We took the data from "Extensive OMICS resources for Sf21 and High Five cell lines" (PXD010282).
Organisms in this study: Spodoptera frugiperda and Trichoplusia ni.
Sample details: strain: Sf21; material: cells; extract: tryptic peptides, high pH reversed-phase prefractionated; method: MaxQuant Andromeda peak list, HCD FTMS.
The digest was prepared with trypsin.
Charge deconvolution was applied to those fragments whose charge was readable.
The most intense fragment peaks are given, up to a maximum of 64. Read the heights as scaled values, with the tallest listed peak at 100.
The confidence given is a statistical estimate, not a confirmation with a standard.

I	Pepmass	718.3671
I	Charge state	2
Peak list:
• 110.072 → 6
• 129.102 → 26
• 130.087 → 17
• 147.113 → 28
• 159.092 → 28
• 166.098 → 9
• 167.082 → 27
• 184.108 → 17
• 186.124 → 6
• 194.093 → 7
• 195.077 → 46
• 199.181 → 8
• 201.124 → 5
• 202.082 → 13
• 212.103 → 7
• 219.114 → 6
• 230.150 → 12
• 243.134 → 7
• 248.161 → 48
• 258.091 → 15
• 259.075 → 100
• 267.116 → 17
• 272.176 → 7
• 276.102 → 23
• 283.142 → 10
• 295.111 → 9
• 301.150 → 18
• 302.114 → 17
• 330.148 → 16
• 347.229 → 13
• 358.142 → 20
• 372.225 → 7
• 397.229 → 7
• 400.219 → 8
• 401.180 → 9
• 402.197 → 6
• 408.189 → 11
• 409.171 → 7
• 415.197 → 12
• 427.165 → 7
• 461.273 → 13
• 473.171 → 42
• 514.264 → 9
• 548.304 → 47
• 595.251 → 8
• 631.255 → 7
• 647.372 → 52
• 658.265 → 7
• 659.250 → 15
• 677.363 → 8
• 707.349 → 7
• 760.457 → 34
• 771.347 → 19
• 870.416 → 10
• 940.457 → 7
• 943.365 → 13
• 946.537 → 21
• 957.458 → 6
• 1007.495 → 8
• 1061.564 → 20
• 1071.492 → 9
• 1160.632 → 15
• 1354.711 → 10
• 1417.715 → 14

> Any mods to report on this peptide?
Yes. Reportable: oxidation on M2.

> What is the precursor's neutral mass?
1434.720 Da = 2 × (m/z − 1.00728).

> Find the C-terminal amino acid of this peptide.
Lysine (K)

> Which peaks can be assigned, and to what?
[(147.113, "y1 +K"), (248.161, "y2 +T"), (347.229, "y3 +V"), (461.273, "y4 +N"), (548.304, "y5 +S"), (647.372, "y6 +V"), (760.457, "y7 +I"), (946.537, "y8 +W"), (1061.564, "y9 +D"), (1160.632, "y10 +V"), (276.102, "b2 +QM[Oxidation]"), (129.102, "y1-18"), (130.087, "y1-17"), (230.150, "y2-18"), (212.103, "b2-64"), (258.091, "b2-18"), (259.075, "b2-17"), (358.142, "b3-17"), (473.171, "b4-17"), (658.265, "b5-18"), (659.250, "b5-17"), (771.347, "b6-18"), (870.416, "b7-18"), (957.458, "b8-18"), (1071.492, "b9-18"), (201.124, "internal VT"), (202.082, "internal SN"), (283.142, "internal VSN-18"), (301.150, "internal VSN"), (302.114, "internal DW"), (400.219, "internal VSNV"), (401.180, "internal VDW"), (402.197, "internal SNVT"), (415.197, "internal DWI"), (514.264, "internal VDWI"), (159.092, "W immonium")]

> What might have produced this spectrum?
QM[Oxidation]VDWIVSNVTK
ID confidence: firm, 99%

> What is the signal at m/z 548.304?
m/z: 548.304 | Ion: y5 | Description: the last 5 residues (SNVTK), charge 1+

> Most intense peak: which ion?
Peak m/z 259.075 -> b2-17: the first 2 residues (QM), charge 1+ after loss of ammonia.

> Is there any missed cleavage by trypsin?
Missed cleavages: none.